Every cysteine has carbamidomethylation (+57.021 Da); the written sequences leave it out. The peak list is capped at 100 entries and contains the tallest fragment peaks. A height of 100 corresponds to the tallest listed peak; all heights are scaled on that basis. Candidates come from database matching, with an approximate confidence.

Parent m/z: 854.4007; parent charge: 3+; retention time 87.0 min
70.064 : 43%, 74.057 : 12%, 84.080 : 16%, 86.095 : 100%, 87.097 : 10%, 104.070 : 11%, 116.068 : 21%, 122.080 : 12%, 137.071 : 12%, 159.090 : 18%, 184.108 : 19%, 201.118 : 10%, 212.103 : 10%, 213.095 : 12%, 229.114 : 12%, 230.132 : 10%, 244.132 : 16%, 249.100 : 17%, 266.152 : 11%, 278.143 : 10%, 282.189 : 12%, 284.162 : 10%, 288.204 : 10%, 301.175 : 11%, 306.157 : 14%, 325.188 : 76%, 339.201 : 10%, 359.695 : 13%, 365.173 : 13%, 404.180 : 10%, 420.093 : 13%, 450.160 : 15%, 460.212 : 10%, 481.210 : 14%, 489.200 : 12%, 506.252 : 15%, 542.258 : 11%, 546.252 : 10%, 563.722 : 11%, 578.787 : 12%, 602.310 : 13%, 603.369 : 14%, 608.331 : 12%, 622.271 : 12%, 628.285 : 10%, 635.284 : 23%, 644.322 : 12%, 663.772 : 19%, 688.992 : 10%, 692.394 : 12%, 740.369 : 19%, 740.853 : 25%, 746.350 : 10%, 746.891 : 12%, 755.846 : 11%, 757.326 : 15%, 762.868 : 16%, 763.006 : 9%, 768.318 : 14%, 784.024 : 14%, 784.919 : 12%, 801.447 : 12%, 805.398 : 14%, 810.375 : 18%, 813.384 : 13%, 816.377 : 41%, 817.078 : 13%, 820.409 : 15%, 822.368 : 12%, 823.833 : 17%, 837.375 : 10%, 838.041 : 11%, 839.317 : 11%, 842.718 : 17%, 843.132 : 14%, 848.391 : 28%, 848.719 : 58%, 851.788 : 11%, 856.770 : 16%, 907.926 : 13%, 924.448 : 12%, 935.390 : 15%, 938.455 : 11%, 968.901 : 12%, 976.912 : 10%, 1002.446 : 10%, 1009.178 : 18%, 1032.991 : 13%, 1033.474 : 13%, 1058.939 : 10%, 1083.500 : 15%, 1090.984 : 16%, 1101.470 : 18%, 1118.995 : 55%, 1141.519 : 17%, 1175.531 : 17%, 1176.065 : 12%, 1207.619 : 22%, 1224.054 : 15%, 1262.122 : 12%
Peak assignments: no ion series assigned
Suggested sequence: unidentified
Observed mass: 2560.180 Da

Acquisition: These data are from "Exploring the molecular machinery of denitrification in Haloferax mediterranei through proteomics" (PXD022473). Sample origin: Haloferax mediterranei ATCC 33500. Sample conditions: strain: R-4 (ATCC 33500); material: membrane fraction (detergent micelles); genotype: wild type; treatment: anaerobic with 50 mM nitrate (denitrifying); time: 6 days anaerobic incubation; medium: 20% salt water with 0.5% yeast extract; extract: Triton X-100 solubilised membrane proteins; method: reversed-phase peptide LC, positive ESI QTOF, Auto MS/MS. The proteins had been digested by trypsin. Fragmentation was carried out by CID.